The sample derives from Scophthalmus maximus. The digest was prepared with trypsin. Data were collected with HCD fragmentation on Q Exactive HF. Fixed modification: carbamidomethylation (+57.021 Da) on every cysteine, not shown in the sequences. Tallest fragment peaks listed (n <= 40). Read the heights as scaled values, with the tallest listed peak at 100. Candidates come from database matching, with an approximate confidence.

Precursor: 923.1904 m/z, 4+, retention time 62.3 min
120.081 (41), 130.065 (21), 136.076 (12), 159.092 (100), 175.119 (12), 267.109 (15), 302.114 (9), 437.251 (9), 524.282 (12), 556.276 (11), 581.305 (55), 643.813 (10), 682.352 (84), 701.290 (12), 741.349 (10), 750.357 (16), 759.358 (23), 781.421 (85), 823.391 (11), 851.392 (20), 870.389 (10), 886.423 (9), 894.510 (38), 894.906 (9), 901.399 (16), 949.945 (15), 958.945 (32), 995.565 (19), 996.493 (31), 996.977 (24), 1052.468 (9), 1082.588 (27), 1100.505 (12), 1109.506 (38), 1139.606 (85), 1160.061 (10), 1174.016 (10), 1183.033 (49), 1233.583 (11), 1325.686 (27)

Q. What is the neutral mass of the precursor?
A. Take the m/z, subtract 1.00728, multiply what remains by 4, and you get 3688.732 Da.

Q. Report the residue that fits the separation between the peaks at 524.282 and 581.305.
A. The difference is 57.023, which corresponds to glycine (G), residue mass 57.021.

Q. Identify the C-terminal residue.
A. The residue is arginine (R).

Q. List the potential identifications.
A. EHSLM(+15.99)KPYQGVGSSPSSQWDFWGSTLVTGSYVR
Conf.: 99%
Other contenders: -

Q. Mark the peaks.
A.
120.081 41 imm(F)
130.065 21 ?
136.076 12 imm(Y)
159.092 100 imm(W)
175.119 12 y1
267.109 15 b2
302.114 9 internal WD
437.251 9 y3
524.282 12 y4
556.276 11 ?
581.305 55 y5
643.813 10 b11 2+
682.352 84 y6
701.290 12 internal PSSQWD
741.349 10 ?
750.357 16 b14-H2O 2+
759.358 23 b14 2+
781.421 85 y7
823.391 11 ?
851.392 20 b16 2+
870.389 10 ?
886.423 9 ?
894.510 38 y8
894.906 9 ?
901.399 16 ?
949.945 15 b18-H2O 2+
958.945 32 b18 2+
995.565 19 ?
996.493 31 ?
996.977 24 ?
1052.468 9 ?
1082.588 27 y10
1100.505 12 ?
1109.506 38 b20 2+
1139.606 85 y11
1160.061 10 ?
1174.016 10 ?
1183.033 49 b21 2+
1233.583 11 ?
1325.686 27 y12

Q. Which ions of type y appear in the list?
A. y1, y3, y4, y5, y6, y7, y8, y10, y11 and y12.

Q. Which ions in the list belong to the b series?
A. b2, b11, b14, b16, b18, b20 and b21.

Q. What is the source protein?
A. Putative protocadherin Fat 2 (SMAX5B_016565, A0A2U9C4V6), residues 37 to 69 (not unique: other genes encoding it, 2).